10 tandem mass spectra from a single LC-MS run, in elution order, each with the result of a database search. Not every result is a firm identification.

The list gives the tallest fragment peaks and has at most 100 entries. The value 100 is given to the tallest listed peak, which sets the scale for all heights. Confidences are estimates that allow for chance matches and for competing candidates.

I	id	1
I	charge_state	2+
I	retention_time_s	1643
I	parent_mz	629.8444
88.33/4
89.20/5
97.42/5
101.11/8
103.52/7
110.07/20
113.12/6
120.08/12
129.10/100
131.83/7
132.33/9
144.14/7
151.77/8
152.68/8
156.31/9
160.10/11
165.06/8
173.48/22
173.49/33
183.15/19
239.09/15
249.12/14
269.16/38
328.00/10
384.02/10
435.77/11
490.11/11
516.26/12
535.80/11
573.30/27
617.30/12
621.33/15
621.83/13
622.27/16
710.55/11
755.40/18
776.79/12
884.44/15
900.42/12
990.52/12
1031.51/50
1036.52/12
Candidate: KVFEEKTQHL
Probability correct: 90%
Chemical formula: C57H91N15O17 | Precursor error: +2.0 ppm | Protein match: Probable ATP-dependent RNA helicase DDX20 (DDX20, Q9UHI6) | Precursor neutral mass: 1257.674 Da
Fragment assignments: 101.11 is a1, 110.07 is imm(H), 120.08 is imm(F), 269.16 is y2, 516.26 is y8^2, 621.33 is prec-NH3^2, 755.40 is y6, 884.44 is y7, 990.52 is b8, 1031.51 is y8

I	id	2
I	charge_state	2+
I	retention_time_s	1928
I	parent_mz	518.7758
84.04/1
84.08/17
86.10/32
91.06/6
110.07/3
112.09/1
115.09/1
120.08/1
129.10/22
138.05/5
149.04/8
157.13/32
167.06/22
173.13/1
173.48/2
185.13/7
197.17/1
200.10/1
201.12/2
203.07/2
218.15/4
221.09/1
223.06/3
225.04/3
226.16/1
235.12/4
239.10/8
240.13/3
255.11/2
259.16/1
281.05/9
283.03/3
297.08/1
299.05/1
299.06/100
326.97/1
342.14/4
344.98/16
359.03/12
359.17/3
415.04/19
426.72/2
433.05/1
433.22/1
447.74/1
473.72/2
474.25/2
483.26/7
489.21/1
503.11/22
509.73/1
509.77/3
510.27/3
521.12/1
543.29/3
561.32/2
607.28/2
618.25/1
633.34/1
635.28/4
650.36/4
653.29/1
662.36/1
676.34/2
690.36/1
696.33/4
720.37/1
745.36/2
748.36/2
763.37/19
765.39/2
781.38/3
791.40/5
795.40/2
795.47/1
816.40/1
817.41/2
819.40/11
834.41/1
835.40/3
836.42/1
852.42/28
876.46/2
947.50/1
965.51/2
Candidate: ALSDRFEKA
Probability correct: 99%
Chemical formula: C45H73N13O15 | Precursor error: +2.1 ppm | Protein match: AF4/FMR2 family member 4 (AFF4, Q9UHB7) | Precursor neutral mass: 1035.537 Da
Fragment assignments: 84.04 is imm(E-H2O), 84.08 is imm(K-NH3), 86.10 is imm(L/I), 112.09 is imm(R-NH3), 120.08 is imm(F), 157.13 is a2, 185.13 is b2, 201.12 is y2-NH3, 218.15 is y2, 359.17 is SDR internal, 426.72 is y7^2, 433.22 is RFE internal, 474.25 is b8^2, 483.26 is y8^2, 509.77 is prec-H2O^2, 510.27 is prec-H2O^2+i, 543.29 is b5, 561.32 is RFEK internal, 633.34 is y5-NH3, 650.36 is y5, 662.36 is a6, 690.36 is b6, 748.36 is y6-NH3, 765.39 is y6, 791.40 is a7, 819.40 is b7, 834.41 is y7-H2O, 835.40 is y7-NH3, 852.42 is y7, 947.50 is b8, 965.51 is y8

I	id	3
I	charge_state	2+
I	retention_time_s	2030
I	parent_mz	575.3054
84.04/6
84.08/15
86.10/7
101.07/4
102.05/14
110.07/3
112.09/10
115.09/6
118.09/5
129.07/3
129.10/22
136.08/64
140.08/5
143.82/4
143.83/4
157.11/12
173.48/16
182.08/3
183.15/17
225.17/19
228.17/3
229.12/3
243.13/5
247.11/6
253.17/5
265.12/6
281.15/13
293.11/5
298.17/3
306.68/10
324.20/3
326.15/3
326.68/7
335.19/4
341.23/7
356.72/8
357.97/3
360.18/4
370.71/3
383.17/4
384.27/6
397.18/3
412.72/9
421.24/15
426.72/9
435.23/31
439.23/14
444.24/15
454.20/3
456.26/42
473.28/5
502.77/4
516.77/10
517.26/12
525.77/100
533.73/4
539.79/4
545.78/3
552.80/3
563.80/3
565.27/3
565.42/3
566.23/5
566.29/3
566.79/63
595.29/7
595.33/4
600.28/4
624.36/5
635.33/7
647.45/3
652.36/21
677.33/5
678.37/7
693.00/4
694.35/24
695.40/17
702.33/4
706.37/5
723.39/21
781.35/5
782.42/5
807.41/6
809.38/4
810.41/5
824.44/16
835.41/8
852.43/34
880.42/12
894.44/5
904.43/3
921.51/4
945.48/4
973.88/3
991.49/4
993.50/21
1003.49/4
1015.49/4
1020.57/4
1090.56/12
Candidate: RIADRGAEYV
Probability correct: 99%
Chemical formula: C49H80N16O16 | Precursor error: +2.1 ppm | Protein match: Splicing factor 3B subunit 1 (SF3B1, O75533) | Precursor neutral mass: 1148.596 Da
Fragment assignments: 84.04 is imm(E-H2O), 86.10 is imm(L/I), 101.07 is GA-CO internal, 102.05 is imm(E), 112.09 is imm(R-NH3), 118.09 is y1, 129.07 is GA internal, 136.08 is imm(Y), 253.17 is b2-NH3, 265.12 is EY-CO internal, 281.15 is y2, 293.11 is EY internal, 298.17 is b5-NH3^2, 306.68 is b5^2, 324.20 is b3-NH3, 326.68 is b6-NH3^2, 335.19 is b6^2, 341.23 is b3, 370.71 is b7^2, 426.72 is b8-NH3^2, 435.23 is b8^2, 439.23 is b4-NH3, 456.26 is b4, 516.77 is b9^2, 566.79 is prec-NH3^2, 595.33 is b5-NH3, 652.36 is b6-NH3, 677.33 is y6-NH3, 694.35 is y6, 723.39 is b7-NH3, 809.38 is y7, 852.43 is b8-NH3, 880.42 is y8, 993.50 is y9, 1015.49 is b9-NH3

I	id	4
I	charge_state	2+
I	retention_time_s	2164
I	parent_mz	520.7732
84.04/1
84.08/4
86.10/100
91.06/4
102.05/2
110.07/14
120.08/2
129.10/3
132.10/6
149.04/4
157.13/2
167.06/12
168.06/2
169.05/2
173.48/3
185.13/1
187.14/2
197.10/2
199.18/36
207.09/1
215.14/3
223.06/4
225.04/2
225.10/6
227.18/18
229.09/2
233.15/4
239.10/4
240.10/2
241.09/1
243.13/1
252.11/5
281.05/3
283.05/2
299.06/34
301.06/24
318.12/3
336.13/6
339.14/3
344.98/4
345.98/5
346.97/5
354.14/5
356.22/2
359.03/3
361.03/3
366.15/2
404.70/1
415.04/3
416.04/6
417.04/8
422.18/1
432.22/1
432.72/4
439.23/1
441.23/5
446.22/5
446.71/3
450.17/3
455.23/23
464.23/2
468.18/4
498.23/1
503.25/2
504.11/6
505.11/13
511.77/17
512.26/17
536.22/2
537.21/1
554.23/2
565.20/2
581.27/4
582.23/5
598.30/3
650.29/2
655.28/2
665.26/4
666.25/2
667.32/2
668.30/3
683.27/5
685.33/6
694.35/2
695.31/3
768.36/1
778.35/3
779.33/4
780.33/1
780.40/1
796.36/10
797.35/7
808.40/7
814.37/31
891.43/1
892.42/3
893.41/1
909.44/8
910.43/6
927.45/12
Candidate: ILESHNNTL
Probability correct: 99%
Chemical formula: C44H73N13O16 | Precursor error: +1.9 ppm | Protein match: Nuclear autoantigen Sp-100 (SP100, P23497) | Precursor neutral mass: 1039.532 Da
Fragment assignments: 84.04 is imm(E-H2O), 86.10 is imm(L/I), 102.05 is imm(E), 110.07 is imm(H), 132.10 is y1, 197.10 is SH-CO internal, 199.18 is a2, 207.09 is SH-H2O internal, 215.14 is y2-H2O, 225.10 is SH internal, 227.18 is b2, 229.09 is NN internal, 233.15 is y2, 243.13 is LE internal, 252.11 is HN internal, 336.13 is ESH-H2O internal, 339.14 is SHN internal, 354.14 is ESH internal, 356.22 is b3, 366.15 is HNN internal, 404.70 is b7^2, 446.22 is b8-H2O^2, 446.71 is b8-NH3^2, 455.23 is b8^2, 464.23 is y8^2, 468.18 is ESHN internal, 511.77 is prec-H2O^2, 512.26 is prec-NH3^2, 581.27 is y5-NH3, 598.30 is y5, 667.32 is y6-H2O, 668.30 is y6-NH3, 685.33 is y6, 694.35 is b6, 780.40 is a7, 796.36 is y7-H2O, 797.35 is y7-NH3, 808.40 is b7, 814.37 is y7, 891.43 is b8-H2O, 892.42 is b8-NH3, 909.44 is b8, 910.43 is y8-NH3, 927.45 is y8

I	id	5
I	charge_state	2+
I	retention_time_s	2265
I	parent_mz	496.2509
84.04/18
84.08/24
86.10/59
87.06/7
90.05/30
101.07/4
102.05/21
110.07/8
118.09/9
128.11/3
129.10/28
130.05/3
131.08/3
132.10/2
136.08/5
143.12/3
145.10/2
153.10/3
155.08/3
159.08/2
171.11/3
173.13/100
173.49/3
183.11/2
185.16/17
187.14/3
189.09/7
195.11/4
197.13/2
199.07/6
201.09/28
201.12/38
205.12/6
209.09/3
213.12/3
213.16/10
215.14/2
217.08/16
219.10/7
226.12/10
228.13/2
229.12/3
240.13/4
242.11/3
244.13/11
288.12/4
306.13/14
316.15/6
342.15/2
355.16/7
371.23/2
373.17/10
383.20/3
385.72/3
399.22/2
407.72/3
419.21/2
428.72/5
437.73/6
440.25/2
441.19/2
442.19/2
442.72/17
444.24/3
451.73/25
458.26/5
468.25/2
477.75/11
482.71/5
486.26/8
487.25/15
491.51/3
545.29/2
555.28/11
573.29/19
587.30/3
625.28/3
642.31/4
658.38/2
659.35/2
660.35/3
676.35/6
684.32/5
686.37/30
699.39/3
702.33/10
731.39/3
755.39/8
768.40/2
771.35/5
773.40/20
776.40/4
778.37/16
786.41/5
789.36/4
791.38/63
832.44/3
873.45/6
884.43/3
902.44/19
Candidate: SLDKEISEA
Probability correct: 99%
Chemical formula: C41H70N10O18 | Precursor error: +0.3 ppm | Protein match: Bcl-2-like protein 13 (BCL2L13, Q9BXK5) | Precursor neutral mass: 990.487 Da
Fragment assignments: 84.04 is imm(E-H2O), 84.08 is imm(K-NH3), 86.10 is imm(L/I), 90.05 is y1, 102.05 is imm(E), 173.13 is a2, 183.11 is b2-H2O, 189.09 is SE-CO internal, 199.07 is SE-H2O internal, 201.09 is y2-H2O, 201.12 is b2, 217.08 is SE internal, 219.10 is y2, 229.12 is LD internal, 244.13 is DK internal, 288.12 is y3-H2O, 306.13 is y3, 316.15 is b3, 355.16 is DKE-H2O internal, 371.23 is KEI internal, 373.17 is DKE internal, 419.21 is y4, 442.72 is b8-H2O^2, 444.24 is b4, 451.73 is b8^2, 458.26 is KEIS internal, 486.26 is LDKE internal, 487.25 is prec-H2O^2, 545.29 is a5, 555.28 is b5-H2O, 573.29 is b5, 658.38 is a6, 676.35 is y6, 686.37 is b6, 755.39 is b7-H2O, 773.40 is b7, 791.38 is y7, 884.43 is b8-H2O, 902.44 is b8
Probable co-eluting peptide: VIADKQMSV, 2+, precursor 495.77. Ions: 118.09 is y1, 205.12 is y2, 213.16 is b2, 399.22 is b4, 778.37 is y7, 786.41 is b7, 873.45 is b8

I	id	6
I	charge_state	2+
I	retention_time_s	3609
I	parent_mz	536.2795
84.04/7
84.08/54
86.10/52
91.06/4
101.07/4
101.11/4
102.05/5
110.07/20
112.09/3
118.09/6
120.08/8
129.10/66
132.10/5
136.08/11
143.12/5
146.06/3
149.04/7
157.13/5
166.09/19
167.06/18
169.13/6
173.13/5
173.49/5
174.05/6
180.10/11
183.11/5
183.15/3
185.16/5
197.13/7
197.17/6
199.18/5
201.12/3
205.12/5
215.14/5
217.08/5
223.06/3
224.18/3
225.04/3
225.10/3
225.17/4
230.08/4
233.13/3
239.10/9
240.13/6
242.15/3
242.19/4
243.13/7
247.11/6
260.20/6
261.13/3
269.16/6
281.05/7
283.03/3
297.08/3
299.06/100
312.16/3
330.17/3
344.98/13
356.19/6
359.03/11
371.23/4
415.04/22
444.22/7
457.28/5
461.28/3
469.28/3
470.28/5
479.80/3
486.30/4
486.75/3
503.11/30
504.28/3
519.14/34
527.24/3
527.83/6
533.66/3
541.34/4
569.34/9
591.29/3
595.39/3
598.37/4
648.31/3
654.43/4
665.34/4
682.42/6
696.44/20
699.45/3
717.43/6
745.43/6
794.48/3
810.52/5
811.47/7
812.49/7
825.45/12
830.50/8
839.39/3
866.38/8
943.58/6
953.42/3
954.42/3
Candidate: VM[Oxidation]LENISHL
Probability correct: 90%
Chemical formula: C46H78N12O15S | Precursor error: +1.3 ppm | Precursor neutral mass: 1070.544 Da
Fragment assignments: 84.04 is imm(E-H2O), 86.10 is imm(L/I), 102.05 is imm(E), 110.07 is imm(H), 132.10 is y1, 183.11 is b2-CH4SO, 247.11 is b2, 269.16 is y2, 356.19 is y3, 469.28 is y4, 486.75 is y8^2, 504.28 is prec-CH4SO^2, 825.45 is y7

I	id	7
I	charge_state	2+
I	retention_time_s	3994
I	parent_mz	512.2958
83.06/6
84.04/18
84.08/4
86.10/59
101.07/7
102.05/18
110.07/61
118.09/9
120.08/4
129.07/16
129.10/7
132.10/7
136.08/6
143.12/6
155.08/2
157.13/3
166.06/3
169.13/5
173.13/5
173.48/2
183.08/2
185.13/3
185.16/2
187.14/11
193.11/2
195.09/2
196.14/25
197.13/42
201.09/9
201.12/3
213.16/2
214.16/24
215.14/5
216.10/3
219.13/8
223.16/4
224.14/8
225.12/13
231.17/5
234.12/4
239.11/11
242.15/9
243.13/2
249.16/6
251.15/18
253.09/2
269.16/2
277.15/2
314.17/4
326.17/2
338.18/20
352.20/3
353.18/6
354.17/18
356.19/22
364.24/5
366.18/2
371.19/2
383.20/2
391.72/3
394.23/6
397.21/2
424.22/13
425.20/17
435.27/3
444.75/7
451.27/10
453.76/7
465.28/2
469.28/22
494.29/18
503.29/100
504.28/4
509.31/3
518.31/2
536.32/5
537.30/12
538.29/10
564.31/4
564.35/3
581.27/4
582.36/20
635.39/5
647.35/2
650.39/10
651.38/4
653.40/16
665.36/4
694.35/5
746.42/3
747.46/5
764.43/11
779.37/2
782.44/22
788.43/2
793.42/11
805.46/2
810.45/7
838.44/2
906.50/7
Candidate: QIEALLHTV
Probability correct: 99%
Chemical formula: C46H78N12O14 | Precursor error: +1.0 ppm | Protein match: DNA-directed RNA polymerase III subunit RPC9 (CRCP, O75575) | Precursor neutral mass: 1022.577 Da
Fragment assignments: 84.04 is imm(E-H2O), 86.10 is imm(L/I), 101.07 is a1, 102.05 is imm(E), 110.07 is imm(H), 118.09 is y1, 157.13 is AL-CO internal, 183.08 is EA-H2O internal, 185.13 is AL internal, 201.09 is EA internal, 201.12 is y2-H2O, 214.16 is a2, 215.14 is IE-CO internal, 219.13 is y2, 223.16 is LH-CO internal, 224.14 is b2-H2O, 225.12 is b2-NH3, 239.11 is HT internal, 242.15 is b2, 243.13 is IE internal, 251.15 is LH internal, 314.17 is IEA internal, 338.18 is y3-H2O, 352.20 is LHT internal, 353.18 is b3-H2O, 354.17 is b3-NH3, 356.19 is y3, 364.24 is LLH internal, 371.19 is b3, 391.72 is y7^2, 394.23 is b7-H2O^2, 424.22 is b4-H2O, 425.20 is b4-NH3, 435.27 is ALLH internal, 444.75 is b8-H2O^2, 451.27 is y4-H2O, 453.76 is b8^2, 465.28 is LLHT internal, 469.28 is y4, 503.29 is prec-H2O^2, 537.30 is b5-H2O, 538.29 is b5-NH3, 564.35 is y5-H2O, 582.36 is y5, 635.39 is y6-H2O, 650.39 is b6-H2O, 653.40 is y6, 764.43 is y7-H2O, 782.44 is y7, 788.43 is b7-NH3, 805.46 is b7, 906.50 is b8

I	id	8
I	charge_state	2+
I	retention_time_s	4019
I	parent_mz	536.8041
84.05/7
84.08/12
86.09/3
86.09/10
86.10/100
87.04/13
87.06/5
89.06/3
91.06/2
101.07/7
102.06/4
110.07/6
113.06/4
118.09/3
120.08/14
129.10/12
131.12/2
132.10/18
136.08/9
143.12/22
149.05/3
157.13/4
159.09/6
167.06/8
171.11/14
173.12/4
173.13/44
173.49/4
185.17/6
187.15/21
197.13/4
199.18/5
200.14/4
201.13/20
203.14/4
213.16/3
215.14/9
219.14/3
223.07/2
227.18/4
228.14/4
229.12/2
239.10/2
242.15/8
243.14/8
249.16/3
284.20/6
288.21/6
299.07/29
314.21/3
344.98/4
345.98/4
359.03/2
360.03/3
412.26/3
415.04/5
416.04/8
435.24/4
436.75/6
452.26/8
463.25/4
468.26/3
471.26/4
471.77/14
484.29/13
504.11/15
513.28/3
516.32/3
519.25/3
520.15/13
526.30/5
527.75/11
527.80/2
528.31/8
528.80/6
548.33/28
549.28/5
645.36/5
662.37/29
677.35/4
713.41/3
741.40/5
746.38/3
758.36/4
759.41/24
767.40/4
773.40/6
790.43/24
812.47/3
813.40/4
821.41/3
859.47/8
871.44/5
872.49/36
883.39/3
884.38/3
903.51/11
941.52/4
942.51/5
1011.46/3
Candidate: SILNERVEL
Probability correct: 99%
Chemical formula: C46H81N13O16 | Precursor error: +1.1 ppm | Protein match: Nesprin-1 (SYNE1, Q8NF91) | Precursor neutral mass: 1071.594 Da
Fragment assignments: 84.05 is imm(E-H2O), 86.10 is imm(L/I), 87.06 is imm(N), 102.06 is imm(E), 132.10 is y1, 173.13 is a2, 201.13 is b2, 243.14 is y2-H2O, 314.21 is b3, 436.75 is y7^2, 471.26 is b8^2, 484.29 is y8-H2O^2, 513.28 is LNER internal, 516.32 is y4, 645.36 is y5, 713.41 is b6, 741.40 is y6-H2O, 759.41 is y6, 812.47 is b7, 872.49 is y7, 941.52 is b8

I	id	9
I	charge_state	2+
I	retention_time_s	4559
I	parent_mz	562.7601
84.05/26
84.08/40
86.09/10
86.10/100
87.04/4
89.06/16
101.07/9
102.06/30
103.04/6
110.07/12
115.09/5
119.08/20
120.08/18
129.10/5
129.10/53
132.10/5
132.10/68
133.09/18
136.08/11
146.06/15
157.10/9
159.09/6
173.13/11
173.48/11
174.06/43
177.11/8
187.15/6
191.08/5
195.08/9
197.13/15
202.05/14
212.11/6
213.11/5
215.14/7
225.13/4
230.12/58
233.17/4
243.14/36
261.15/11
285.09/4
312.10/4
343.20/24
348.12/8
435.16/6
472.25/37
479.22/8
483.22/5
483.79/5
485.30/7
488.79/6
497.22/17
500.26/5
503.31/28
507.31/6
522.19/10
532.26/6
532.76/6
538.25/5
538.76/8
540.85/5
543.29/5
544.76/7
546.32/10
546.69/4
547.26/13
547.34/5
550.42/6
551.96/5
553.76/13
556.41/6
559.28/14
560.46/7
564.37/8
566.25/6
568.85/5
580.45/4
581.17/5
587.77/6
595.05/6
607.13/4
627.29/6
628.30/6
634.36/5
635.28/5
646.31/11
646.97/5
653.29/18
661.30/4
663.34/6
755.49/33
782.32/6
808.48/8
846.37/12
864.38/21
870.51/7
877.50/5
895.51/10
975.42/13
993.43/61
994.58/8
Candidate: QLTEDGDSFL
Probability correct: 60%
Precursor neutral mass: 1123.506 Da
Fragment assignments: 84.05 is imm(E-H2O), 86.10 is imm(L/I), 101.07 is a1, 102.06 is imm(E), 120.08 is imm(F), 132.10 is y1, 225.13 is b2-NH3, 343.20 is b3, 472.25 is b4, 538.25 is y5, 553.76 is prec-H2O^2, 635.28 is y6-H2O, 653.29 is y6, 782.32 is y7, 975.42 is b9-H2O, 993.43 is b9
Probable co-eluting peptide: GVVDPRAISVL, 2+, precursor 563.34. Ions: 157.10 is b2, 755.49 is y7, 808.48 is b8, 870.51 is y8, 895.51 is b9, 994.58 is b10

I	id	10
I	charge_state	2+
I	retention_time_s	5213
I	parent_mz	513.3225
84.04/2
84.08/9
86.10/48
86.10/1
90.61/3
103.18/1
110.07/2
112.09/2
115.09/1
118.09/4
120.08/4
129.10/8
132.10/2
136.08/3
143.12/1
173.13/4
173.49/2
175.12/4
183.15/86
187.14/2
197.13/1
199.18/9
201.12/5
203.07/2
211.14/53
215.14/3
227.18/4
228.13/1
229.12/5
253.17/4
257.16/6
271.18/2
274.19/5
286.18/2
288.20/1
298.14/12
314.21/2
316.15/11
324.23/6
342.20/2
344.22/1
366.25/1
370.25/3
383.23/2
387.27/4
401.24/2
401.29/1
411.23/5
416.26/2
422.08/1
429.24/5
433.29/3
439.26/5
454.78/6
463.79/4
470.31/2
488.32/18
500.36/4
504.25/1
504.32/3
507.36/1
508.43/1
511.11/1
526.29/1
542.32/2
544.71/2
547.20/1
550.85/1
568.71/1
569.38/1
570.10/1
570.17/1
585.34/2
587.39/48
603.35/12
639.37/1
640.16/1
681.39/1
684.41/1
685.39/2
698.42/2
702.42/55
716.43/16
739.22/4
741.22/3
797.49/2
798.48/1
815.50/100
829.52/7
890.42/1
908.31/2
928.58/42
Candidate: PLIDSLIRV
Probability correct: 99%
Chemical formula: C47H84N12O13 | Precursor error: +2.3 ppm | Protein match: Protein SAAL1 (SAAL1, Q96ER3) | Precursor neutral mass: 1024.630 Da
Fragment assignments: 86.10 is imm(L/I), 112.09 is imm(R-NH3), 118.09 is y1, 173.13 is SL-CO internal, 183.15 is a2, 199.18 is LI-CO internal, 201.12 is SL internal, 203.07 is DS internal, 211.14 is b2, 227.18 is LI internal, 229.12 is ID internal, 257.16 is y2-NH3, 274.19 is y2, 298.14 is IDS-H2O internal, 314.21 is SLI internal, 316.15 is IDS internal, 324.23 is b3, 342.20 is LID internal, 370.25 is y3-NH3, 387.27 is y3, 429.24 is LIDS internal, 439.26 is b4, 454.78 is b8^2, 470.31 is SLIR internal, 500.36 is y4, 504.32 is prec-H2O^2, 526.29 is b5, 569.38 is y5-H2O, 587.39 is y5, 639.37 is b6, 684.41 is y6-H2O, 685.39 is y6-NH3, 702.42 is y6, 797.49 is y7-H2O, 798.48 is y7-NH3, 815.50 is y7, 928.58 is y8

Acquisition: The biological material was derived from Homo sapiens. The study characterises the HLA class I immunopeptidome of an Ewing sarcoma cell line expressing HLA-A*02:01 to find presented epitopes of the tumour-associated antigen LOXHD1. Cells were analysed before and after interferon gamma exposure, and the eluted peptides were fractionated into pools before LC-MS. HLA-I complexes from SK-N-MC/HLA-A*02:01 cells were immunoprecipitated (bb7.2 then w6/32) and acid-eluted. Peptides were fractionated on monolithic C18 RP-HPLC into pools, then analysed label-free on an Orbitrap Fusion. Which protease was used? None; the peptides were measured undigested. Mass spectrometer Orbitrap Fusion, fragmentation HCD.